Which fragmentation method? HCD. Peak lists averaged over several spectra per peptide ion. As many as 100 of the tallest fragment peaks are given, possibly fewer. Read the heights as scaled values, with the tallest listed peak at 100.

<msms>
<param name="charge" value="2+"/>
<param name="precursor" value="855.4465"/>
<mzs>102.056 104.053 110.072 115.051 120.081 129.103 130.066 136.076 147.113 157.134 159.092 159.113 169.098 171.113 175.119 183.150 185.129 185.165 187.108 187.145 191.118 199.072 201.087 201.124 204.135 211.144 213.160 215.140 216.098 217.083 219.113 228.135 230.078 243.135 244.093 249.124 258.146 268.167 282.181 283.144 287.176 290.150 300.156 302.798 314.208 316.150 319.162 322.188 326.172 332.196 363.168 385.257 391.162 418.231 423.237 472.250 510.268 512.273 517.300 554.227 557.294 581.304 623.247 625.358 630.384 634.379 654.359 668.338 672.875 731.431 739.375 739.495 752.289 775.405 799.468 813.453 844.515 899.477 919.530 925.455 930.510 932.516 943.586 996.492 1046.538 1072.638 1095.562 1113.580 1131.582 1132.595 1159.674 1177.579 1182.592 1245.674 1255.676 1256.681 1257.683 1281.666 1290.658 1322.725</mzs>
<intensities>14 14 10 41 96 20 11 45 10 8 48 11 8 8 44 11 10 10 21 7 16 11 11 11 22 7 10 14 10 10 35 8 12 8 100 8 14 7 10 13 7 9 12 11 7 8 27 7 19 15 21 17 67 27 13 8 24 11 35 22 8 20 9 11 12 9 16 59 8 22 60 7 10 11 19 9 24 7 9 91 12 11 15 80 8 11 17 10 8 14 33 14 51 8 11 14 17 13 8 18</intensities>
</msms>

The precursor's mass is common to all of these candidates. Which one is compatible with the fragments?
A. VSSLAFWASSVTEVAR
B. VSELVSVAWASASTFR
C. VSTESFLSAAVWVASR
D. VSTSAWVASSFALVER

Option B, VSELVSVAWASASTFR. b and y ions matched in the spectrum: 2 for A, 14 for B, 2 for C and 3 for D.

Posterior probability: 99%
Fragment annotation: imm. E 102.056, imm. F 120.081, imm. W 159.092, a2 159.113, b2-H2O 169.098, y1 175.119, b2 187.108, int(SVA) 258.146, b3 316.150, y2 322.188, y3 423.237, y4 510.268, y5 581.304, y6 668.338, y7 739.375, y8 925.455, y9 996.492, y10 1095.562, y11 1182.592, y12 1281.666